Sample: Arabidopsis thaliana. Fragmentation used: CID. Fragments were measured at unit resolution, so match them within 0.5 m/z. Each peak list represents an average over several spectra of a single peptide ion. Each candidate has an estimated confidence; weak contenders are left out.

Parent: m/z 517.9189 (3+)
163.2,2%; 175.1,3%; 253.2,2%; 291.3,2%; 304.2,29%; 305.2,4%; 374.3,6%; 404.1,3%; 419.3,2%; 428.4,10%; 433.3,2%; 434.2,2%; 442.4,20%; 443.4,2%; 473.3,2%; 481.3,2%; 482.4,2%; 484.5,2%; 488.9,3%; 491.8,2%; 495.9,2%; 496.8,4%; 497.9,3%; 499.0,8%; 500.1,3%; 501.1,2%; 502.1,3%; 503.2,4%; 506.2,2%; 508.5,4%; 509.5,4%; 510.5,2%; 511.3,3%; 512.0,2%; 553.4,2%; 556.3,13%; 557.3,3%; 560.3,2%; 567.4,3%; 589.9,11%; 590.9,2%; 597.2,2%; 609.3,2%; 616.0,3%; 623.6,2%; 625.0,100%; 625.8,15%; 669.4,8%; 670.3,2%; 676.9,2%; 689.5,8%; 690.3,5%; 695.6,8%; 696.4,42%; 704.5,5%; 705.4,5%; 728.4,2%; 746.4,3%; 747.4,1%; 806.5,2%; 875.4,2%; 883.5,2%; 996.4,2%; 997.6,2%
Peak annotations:
* 175.1 = y1 +R
* 304.2 = y2 +E
* 556.3 = y4 +HD
* 669.4 = y5 +I
* 806.5 = y6 +H
* 496.8 = y7++ +W
* 589.9 = y9++ +VS
* 374.3 = b3 +(itraq4)-GGD
* 560.3 = b5 +VS
* 746.4 = b6 +W
* 883.5 = b7 +H
* 442.4 = b7++
* 499.0 = b8++ +I
* 567.4 = b9++ +H
* 625.0 = b10++ +D
* 689.5 = b11++ +E
* 728.4 = b6-H2O
* 557.3 = y4 isotope
* 670.3 = y5 isotope
* 747.4 = b6 isotope
Candidate sequences:
* (itraq4)-GGDVSWHIHDER [very strong]
Molecular formula: C64[13C]3H98N21[15N]O21
Bonds covered: 8 of 11
Species: Arabidopsis thaliana